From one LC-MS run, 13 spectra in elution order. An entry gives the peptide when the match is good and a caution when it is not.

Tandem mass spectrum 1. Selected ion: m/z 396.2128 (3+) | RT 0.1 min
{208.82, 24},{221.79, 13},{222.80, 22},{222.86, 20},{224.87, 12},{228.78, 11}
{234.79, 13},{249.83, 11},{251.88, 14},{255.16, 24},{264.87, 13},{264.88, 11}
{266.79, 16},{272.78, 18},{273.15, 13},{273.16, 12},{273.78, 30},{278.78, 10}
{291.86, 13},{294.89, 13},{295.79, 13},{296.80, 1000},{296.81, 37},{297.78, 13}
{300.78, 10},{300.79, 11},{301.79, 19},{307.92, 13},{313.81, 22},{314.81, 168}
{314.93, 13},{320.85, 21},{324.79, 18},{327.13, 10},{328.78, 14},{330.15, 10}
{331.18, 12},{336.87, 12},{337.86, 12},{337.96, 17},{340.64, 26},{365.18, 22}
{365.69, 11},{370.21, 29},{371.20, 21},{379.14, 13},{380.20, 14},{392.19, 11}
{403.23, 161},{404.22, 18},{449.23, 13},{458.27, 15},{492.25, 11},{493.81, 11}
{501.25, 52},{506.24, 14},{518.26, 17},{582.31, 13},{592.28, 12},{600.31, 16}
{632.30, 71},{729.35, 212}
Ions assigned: y3 (403.23); y4 (518.26); y6 (632.30); y7 (729.35); y7^2+ (365.18); y10^2+ (501.25); b3 (273.16); b5 (458.27); y10-H2O^2+ (492.25); int. PGGD (327.13); int. SGKP (370.21)
Proposed peptide: GKSGKPGGDVRE [99%]

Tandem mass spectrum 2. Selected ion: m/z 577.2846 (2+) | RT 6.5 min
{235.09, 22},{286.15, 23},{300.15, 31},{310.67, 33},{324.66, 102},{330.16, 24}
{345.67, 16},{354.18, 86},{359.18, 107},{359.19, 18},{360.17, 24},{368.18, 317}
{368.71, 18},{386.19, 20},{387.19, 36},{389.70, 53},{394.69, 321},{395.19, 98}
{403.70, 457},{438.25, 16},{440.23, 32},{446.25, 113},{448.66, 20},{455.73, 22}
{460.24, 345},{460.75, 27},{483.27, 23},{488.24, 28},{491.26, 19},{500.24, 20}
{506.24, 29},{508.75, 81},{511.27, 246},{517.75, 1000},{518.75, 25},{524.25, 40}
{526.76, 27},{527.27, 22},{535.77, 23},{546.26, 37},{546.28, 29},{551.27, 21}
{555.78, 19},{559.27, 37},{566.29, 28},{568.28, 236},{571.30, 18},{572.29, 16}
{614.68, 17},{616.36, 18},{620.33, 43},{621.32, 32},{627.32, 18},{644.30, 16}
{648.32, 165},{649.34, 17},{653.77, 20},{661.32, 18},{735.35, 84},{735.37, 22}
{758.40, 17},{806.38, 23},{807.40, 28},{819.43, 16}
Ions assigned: y2 (235.09); y5 (506.24); y8^2+ (386.19); b2 (286.15); b4 (440.23); b5 (511.27); b6 (648.32); b6^2+ (324.66); b7 (735.35); b7^2+ (368.18); b8 (806.38); b8^2+ (403.70); b9^2+ (460.24); b10^2+ (517.75); y3-H2O (330.16); y5-H2O (488.24); b7-H2O^2+ (359.18); b8-H2O^2+ (394.69); b8-NH3^2+ (395.19); b10-H2O^2+ (508.75); a5 (483.27); precursor-H2O^2+ (568.28); int. ALD (300.15); int. SALD (387.19)
Proposed peptide: REPGAHSALDT [99%]

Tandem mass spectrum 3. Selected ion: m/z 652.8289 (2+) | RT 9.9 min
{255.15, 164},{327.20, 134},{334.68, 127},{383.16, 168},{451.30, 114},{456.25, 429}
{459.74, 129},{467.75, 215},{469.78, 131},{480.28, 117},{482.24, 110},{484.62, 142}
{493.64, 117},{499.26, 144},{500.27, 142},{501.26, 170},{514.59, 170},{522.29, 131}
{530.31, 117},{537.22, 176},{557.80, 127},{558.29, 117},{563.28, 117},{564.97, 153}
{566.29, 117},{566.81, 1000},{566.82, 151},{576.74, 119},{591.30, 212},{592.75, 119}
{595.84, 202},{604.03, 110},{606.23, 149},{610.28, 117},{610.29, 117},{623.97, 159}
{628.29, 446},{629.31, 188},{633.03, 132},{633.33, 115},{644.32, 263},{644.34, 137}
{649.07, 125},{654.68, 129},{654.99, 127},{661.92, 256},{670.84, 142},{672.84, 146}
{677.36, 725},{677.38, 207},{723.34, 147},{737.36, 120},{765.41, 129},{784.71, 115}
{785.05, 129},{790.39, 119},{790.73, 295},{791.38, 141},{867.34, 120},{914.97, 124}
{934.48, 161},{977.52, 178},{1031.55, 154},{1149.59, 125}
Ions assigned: y6 (677.36); y8 (934.48); y8^2+ (467.75); y10^2+ (566.81); b5 (499.26); b6 (628.29); b11 (1149.59); y10-H2O^2+ (557.80); y10-NH3^2+ (558.29); b6-H2O (610.29); b11-H2O^2+ (566.29); precursor-NH3^2+ (644.32); int. PTK (327.20); int. PTKE (456.25)
Proposed peptide: GDPTKEPEPVVH [90%]

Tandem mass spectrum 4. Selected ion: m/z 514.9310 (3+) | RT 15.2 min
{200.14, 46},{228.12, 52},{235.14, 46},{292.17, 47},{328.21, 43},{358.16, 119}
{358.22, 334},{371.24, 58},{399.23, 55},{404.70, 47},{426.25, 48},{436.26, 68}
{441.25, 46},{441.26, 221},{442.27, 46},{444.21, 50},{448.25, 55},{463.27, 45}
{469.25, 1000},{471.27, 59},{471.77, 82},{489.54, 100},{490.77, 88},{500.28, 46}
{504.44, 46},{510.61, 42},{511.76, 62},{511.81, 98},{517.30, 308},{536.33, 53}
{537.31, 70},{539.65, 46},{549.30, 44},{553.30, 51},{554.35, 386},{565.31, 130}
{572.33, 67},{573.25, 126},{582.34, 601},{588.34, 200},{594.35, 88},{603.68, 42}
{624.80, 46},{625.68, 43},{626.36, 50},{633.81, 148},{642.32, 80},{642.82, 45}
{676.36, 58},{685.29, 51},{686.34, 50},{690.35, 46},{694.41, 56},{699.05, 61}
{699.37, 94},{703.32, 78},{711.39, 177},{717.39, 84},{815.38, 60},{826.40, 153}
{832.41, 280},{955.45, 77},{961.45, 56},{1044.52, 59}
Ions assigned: y4 (517.30); y5 (588.34); y6 (717.39); y7 (832.41); y8 (961.45); b4 (469.25); b5 (582.34); b6 (711.39); b7 (826.40); b8 (955.45); b11^2+ (642.32); y6-H2O (699.37); y7-NH3 (815.38); b5-NH3 (565.31); b7-H2O^2+ (404.70); b11-NH3^2+ (633.81); b12-NH3^2+ (690.35); a4 (441.26); a5 (554.35); int. AK (200.14)
Proposed peptide: RSPQLEDEAKELQ [99%]

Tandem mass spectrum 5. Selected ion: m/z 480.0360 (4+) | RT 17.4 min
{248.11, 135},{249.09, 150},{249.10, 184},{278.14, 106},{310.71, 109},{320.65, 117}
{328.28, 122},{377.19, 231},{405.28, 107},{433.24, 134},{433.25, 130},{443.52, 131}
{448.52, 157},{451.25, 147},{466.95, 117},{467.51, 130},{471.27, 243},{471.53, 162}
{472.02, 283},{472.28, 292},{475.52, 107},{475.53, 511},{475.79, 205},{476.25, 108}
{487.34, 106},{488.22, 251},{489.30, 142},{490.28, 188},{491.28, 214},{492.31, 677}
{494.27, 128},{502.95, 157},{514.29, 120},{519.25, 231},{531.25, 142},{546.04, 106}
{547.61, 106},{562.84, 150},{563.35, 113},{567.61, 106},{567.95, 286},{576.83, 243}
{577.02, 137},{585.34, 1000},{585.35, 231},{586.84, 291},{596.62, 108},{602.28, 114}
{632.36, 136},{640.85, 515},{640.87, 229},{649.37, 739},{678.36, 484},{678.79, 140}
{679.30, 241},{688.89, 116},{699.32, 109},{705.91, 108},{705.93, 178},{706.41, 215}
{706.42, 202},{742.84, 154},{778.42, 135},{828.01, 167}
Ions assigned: y9^2+ (492.31); y11^2+ (585.34); y12^2+ (649.37); y12^3+ (433.25); y13^2+ (705.91); y11-NH3^2+ (576.83); y12-NH3^2+ (640.85); b2-H2O (248.11); b2-NH3 (249.10); b3-NH3 (377.19); b4-NH3 (490.28); precursor-H2O^4+ (475.53); precursor-NH3^4+ (475.79)
Proposed peptide: QHKILQGELGGRRALLQ [90%]

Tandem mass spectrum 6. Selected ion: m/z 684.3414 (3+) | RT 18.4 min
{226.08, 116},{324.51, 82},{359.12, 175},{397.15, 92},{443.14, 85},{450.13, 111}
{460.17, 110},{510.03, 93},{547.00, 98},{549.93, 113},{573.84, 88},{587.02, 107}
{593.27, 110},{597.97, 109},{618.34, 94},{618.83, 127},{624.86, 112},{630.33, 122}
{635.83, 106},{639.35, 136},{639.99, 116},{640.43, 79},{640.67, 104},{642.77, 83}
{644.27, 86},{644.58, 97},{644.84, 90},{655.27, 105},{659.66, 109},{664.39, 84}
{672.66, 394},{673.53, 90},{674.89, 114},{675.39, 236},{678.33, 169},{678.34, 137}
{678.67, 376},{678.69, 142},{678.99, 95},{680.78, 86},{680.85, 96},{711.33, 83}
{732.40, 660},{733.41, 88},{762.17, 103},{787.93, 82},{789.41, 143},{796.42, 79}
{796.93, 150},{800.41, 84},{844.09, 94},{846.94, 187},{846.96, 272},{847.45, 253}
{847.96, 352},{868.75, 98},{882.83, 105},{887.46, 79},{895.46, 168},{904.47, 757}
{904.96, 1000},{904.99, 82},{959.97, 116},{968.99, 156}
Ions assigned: y10^2+ (573.84); y12^2+ (674.89); y13^2+ (732.40); y14^2+ (796.42); y15^2+ (846.94); y16^2+ (904.47); b3 (359.12); b4 (460.17); y14-NH3^2+ (787.93); y16-H2O^2+ (895.46); y17-NH3^2+ (959.97); b2-H2O (226.08); b4-NH3 (443.14); precursor-H2O^3+ (678.34); precursor-NH3^3+ (678.67); y14^2+ iso1 (796.93); y15^2+ iso1 (847.45); y15^2+ iso2 (847.96); y16^2+ iso1 (904.96)
Proposed peptide: DQDTQDTTATEKGLRMLK [90%]

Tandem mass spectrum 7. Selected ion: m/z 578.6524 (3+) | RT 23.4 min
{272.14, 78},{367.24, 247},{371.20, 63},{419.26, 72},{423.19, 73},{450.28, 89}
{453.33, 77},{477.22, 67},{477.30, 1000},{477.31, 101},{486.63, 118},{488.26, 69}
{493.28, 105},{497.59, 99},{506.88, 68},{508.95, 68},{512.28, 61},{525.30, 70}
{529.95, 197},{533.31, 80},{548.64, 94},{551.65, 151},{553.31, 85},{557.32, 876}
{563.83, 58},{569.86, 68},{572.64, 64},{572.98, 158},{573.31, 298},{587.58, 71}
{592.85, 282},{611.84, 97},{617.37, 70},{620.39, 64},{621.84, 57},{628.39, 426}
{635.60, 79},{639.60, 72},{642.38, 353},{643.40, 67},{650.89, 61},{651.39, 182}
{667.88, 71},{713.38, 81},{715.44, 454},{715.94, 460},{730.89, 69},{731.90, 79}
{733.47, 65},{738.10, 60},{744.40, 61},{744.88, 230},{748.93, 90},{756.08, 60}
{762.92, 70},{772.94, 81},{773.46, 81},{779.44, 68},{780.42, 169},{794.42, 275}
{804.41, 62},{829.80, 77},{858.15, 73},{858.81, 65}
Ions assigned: y5 (620.39); y6 (733.47); y6^2+ (367.24); y12^2+ (715.44); y12^3+ (477.30); y13^2+ (772.94); b12^2+ (744.88); b13^2+ (794.42); precursor-CH4SO^3+ (557.32); precursor-H2O^3+ (572.64); precursor-NH3^3+ (572.98); precursor-NH3^3+ iso1 (573.31); y12^2+ iso1 (715.94)
Proposed peptide: (ac)-M(ox)DPRKVSELRAFVK [90%]

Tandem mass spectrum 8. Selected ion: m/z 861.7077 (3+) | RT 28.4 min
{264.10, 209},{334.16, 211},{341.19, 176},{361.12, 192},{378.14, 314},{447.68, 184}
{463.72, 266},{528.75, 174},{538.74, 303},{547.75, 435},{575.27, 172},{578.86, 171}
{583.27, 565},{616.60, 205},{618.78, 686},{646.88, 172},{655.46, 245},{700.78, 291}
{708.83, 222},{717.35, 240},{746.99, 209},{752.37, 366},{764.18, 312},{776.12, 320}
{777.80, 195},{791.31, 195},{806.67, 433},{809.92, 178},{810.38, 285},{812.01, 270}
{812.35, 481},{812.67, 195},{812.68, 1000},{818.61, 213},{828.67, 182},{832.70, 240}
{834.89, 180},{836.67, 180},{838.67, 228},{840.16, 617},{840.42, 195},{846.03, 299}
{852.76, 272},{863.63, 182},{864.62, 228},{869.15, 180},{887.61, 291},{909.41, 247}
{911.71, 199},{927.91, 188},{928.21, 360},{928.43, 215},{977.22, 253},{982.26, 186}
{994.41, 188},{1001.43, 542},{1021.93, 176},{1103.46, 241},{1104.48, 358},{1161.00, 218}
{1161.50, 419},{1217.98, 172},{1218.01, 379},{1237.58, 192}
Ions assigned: y2 (264.10); y3 (378.14); b7 (909.41); b9^2+ (547.75); b10^2+ (583.27); b11^2+ (618.78); b17^2+ (927.91); b18^2+ (1001.43); b20^2+ (1103.46); y3-NH3 (361.12); b9-H2O^2+ (538.74)
Proposed peptide: SMMRQFQQGAAGNMKGMM(ox)GFNNM [70%]; alternatively SMMRQFQQGAAGNM(ox)KGMMGFNNM [10%]; alternatively SMMRQFQQGAAGNMKGM(ox)MGFNNM [5%]

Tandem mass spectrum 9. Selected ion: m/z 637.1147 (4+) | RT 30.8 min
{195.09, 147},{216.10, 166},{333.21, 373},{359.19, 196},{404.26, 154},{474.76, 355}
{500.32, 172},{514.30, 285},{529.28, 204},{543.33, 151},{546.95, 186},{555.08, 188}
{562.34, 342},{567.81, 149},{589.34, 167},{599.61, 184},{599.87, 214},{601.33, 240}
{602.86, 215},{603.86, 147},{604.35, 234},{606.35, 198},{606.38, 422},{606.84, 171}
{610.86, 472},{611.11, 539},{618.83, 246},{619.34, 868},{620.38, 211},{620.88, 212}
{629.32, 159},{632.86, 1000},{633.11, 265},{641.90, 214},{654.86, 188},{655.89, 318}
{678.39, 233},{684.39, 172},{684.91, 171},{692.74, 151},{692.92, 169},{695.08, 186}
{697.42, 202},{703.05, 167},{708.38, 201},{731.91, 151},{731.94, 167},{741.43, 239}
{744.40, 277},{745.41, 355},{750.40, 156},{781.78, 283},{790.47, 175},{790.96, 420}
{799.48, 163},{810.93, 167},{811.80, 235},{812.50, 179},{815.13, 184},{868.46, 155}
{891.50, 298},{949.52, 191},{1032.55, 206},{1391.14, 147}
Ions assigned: y3 (333.21); y6 (619.34); y9^2+ (474.76); y11^2+ (567.81); y16^2+ (810.93); b7 (812.50); b11^2+ (620.38); b12^2+ (655.89); b15^2+ (799.48); y5-H2O (514.30); y6-H2O (601.33); b13-H2O^2+ (697.42); b15-H2O^2+ (790.47); b15-NH3^2+ (790.96); b17-NH3^2+ (891.50); precursor-NH3^4+ (632.86); int. VATS (359.19); b11^2+ iso1 (620.88); precursor-NH3^4+ iso1 (633.11)
Proposed peptide: (ac)-ATLLRSKLTNVATSVSNKSQAKVS [90%]

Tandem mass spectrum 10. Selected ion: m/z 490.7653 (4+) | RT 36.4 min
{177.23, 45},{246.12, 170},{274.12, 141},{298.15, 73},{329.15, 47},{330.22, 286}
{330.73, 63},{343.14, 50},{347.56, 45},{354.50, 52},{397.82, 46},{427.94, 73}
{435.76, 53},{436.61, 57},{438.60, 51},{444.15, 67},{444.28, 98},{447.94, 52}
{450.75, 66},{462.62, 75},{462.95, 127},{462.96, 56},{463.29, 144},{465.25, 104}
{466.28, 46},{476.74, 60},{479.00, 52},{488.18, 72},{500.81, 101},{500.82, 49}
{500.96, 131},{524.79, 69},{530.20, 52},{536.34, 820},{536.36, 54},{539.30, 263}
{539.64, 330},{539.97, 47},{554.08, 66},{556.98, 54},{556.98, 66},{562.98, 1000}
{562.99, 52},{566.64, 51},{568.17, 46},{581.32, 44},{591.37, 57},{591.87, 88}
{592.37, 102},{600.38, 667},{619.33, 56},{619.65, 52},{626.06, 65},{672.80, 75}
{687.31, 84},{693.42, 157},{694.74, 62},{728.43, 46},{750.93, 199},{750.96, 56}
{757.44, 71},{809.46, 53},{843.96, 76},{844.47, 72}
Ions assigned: y5^2+ (330.22); y7^2+ (444.28); y8^2+ (500.81); y9^2+ (536.34); y10^2+ (600.38); y11^2+ (693.42); y11^3+ (462.62); y12^2+ (750.93); y12^3+ (500.96); y13^3+ (539.30); y14^2+ (843.96); y14^3+ (562.98); b2 (274.12); y6-NH3 (757.44); y7-NH3^2+ (435.76); y10-H2O^2+ (591.37); y10-NH3^2+ (591.87); a2 (246.12); int. WADD (488.18); y11^3+ iso1 (462.95); y11^3+ iso2 (463.29); y13^3+ iso1 (539.64); y10-NH3^2+ iso1 (592.37)
Proposed peptide: SWADDWKAILDSKRLR [99%]

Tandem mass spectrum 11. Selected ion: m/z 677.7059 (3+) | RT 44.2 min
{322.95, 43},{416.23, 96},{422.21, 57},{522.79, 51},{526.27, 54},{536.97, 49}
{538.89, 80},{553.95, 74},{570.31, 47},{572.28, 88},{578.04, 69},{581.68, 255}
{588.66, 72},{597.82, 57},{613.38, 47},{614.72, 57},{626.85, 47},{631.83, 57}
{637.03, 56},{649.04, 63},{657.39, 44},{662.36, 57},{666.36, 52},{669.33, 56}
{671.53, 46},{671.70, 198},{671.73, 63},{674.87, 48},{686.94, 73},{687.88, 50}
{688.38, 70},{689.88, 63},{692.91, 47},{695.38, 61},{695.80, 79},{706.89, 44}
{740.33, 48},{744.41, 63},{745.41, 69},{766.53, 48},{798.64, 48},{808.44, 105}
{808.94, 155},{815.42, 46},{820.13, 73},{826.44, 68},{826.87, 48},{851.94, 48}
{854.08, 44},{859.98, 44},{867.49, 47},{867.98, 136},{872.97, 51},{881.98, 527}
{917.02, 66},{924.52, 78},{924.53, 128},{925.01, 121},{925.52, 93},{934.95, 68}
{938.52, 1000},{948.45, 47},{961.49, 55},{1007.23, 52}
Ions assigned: y3 (416.23); y14^3+ (581.68); b6^2+ (422.21); b12^2+ (744.41); b13^2+ (808.44); b14^2+ (881.98); b15^2+ (938.52); y4-H2O (526.27); b14-H2O^2+ (872.97); precursor-H2O^3+ (671.70); b13^2+ iso1 (808.94)
Proposed peptide: (ac)-MDNRKRLAYAIIQFLH [90%]

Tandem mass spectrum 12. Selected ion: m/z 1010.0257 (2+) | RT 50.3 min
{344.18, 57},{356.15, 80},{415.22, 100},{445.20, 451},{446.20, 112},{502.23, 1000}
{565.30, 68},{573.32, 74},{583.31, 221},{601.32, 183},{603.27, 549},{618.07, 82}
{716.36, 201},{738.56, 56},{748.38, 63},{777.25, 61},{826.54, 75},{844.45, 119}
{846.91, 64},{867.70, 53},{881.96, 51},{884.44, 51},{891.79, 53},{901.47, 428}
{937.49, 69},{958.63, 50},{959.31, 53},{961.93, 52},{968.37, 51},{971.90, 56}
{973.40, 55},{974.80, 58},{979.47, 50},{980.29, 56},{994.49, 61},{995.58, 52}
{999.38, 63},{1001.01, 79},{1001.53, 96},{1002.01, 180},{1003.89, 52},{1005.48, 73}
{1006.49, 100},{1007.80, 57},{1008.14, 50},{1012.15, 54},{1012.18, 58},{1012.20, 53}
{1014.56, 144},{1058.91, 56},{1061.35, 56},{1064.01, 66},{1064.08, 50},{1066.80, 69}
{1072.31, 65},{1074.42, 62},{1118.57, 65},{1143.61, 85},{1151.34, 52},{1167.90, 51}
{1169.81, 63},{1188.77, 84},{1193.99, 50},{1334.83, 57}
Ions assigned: y4 (445.20); y5 (502.23); y6 (603.27); y7 (716.36); y8 (844.45); y9 (901.47); y10 (1014.56); y11 (1143.61); b4 (415.22); b6 (601.32); b7 (748.38); b9 (1005.48); b10 (1118.57); y9-NH3 (884.44); b6-H2O (583.31); a6 (573.32); precursor-H2O^2+ (1001.01); precursor-NH3^2+ (1001.53); int. TLE (344.18)
Proposed peptide: ATLESVFQELGKLTGPSNQ [99%]

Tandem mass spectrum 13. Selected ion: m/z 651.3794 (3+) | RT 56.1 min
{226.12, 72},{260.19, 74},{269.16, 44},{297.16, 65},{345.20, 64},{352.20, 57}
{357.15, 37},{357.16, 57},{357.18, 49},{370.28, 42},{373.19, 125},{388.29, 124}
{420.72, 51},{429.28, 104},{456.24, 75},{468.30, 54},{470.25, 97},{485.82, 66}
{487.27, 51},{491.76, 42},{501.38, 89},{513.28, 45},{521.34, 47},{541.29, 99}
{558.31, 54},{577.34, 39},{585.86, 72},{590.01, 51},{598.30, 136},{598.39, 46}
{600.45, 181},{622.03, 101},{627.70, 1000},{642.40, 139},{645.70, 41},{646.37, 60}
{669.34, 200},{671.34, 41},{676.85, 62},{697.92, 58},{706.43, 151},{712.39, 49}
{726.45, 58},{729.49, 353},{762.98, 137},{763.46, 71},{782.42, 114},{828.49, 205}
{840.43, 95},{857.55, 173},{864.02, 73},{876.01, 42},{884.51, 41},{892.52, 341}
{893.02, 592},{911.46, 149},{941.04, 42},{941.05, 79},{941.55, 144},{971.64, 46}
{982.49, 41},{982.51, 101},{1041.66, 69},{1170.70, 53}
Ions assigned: y2 (260.19); y3 (388.29); y4 (501.38); y5 (600.45); y6 (729.49); y7 (857.55); y7^2+ (429.28); y8^2+ (485.82); y9 (1041.66); y9^2+ (521.34); y10 (1170.70); y10^2+ (585.86); y11^2+ (642.40); y12^2+ (706.43); y13^2+ (762.98); y14^2+ (828.49); y15^2+ (864.02); y16^2+ (892.52); y17^2+ (941.05); y17^3+ (627.70); b3 (226.12); b4 (297.16); b6 (541.29); b7 (669.34); b8 (782.42); b9 (911.46); b10 (982.51); y10-NH3^2+ (577.34); y12-NH3^2+ (697.92); precursor-NH3^3+ (645.70); int. PGAM (357.16); int. QEV (357.18); int. PGAMLQ (598.30); y16^2+ iso1 (893.02); y17^2+ iso1 (941.55)
Proposed peptide: APGAMLQIEALQEVLKKL [99%]

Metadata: The sample is from Mus musculus. Take into account that no protease digestion was applied to these peptides. Instrument: timsTOF HT.